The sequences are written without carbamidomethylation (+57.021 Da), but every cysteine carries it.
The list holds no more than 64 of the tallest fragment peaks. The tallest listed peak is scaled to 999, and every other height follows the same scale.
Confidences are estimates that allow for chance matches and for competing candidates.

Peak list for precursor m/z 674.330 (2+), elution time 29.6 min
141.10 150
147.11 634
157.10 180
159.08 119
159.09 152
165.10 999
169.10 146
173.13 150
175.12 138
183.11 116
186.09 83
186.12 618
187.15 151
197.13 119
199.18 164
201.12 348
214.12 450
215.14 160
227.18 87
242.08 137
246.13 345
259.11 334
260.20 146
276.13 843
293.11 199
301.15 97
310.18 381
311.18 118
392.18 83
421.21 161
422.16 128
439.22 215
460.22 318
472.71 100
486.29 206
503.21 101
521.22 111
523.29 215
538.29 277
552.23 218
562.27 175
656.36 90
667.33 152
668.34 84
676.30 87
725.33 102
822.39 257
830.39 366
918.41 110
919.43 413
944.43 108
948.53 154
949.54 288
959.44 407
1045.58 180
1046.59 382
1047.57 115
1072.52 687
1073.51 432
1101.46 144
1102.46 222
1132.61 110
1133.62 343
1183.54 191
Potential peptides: {"FQIEYEVEYK": "secure, 99%"}
PTMs: none | Formula: C64H90N12O20 | Share of listed intensity explained: 32% | Cleavages seen: 8 of 9 | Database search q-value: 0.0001
Matched peaks: 276.13 [b2+] | 1072.52 [y8+] | 147.11 [y1+] | 959.44 [y7+] | 310.18 [y2+] | 830.39 [y6+] | 259.11 [b2-NH3+] | 538.29 [y4+] | 439.22 [y3+] | 1183.54 [b9-H2O+] | 421.21 [y3-H2O+] | 667.33 [y5+] | 422.16 [int(EYE)] | 521.22 [int(EYEV)] | 392.18 [int(YEV)]

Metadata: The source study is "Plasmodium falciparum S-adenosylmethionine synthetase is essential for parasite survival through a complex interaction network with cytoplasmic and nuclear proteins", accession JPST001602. Sample conditions: organism: Plasmodium falciparum; strain: NF54; extract: streptavidin pull-down of biotinylated proteins; method: nanoLC-MS/MS Orbitrap Exploris 480 DDA positive mode. Proteolysis: trypsin. The data were collected using HCD fragmentation.